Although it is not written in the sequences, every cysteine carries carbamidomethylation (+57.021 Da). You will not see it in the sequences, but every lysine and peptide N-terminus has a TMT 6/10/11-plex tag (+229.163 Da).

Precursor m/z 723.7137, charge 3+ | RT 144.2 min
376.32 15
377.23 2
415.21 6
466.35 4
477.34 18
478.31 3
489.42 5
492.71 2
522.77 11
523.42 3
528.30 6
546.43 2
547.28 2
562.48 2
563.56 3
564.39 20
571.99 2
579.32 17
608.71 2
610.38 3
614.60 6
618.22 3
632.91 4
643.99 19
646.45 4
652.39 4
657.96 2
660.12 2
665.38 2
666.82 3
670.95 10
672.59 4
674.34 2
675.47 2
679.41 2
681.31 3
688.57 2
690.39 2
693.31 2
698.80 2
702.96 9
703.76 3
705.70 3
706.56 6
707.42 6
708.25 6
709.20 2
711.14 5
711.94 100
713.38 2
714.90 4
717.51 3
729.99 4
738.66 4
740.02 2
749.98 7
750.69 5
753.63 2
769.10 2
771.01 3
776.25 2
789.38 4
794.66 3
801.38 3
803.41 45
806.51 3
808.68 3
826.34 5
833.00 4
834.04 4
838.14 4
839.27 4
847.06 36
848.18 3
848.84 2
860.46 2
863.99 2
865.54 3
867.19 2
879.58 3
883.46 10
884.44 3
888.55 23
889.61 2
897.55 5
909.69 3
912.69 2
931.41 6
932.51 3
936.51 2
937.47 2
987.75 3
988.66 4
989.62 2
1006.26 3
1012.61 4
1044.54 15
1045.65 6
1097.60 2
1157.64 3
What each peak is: 376.32 is y1 | 477.34 is y2 | 564.39 is y3 | 883.46 is y6 | 860.46 is b5 | 931.41 is b6 | 1044.54 is b7 | 522.77 is b7^2 | 1157.64 is b8 | 579.32 is b8^2 | 643.99 is b9^2 | 803.41 is b12^2 | 847.06 is b13^2 | 888.55 is b14-H2O^2 | 377.23 is y1 isotope | 478.31 is y2 isotope | 884.44 is y6 isotope | 932.51 is b6 isotope | 1045.65 is b7 isotope
Ranking:
1) WMSPEAILEGDFSTK [confident]
Modified residues: only the fixed ones
Molecular formula: C93[13C]8H155N19[15N]2O29S
Backbone bonds with an ion: 8 of 14
Source protein: Inactive tyrosine-protein kinase 7 (PTK7, Q13308)
Measured neutral mass: 2168.119 Da
Residues the ladder does not order: W1-E5, G10-F12

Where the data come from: The sample derives from Homo sapiens. Protease: trypsin. Tandem mass spectra were obtained on Orbitrap Fusion Lumos by means of CID fragmentation. Low-resolution MS/MS; allow 0.5 m/z on fragment masses.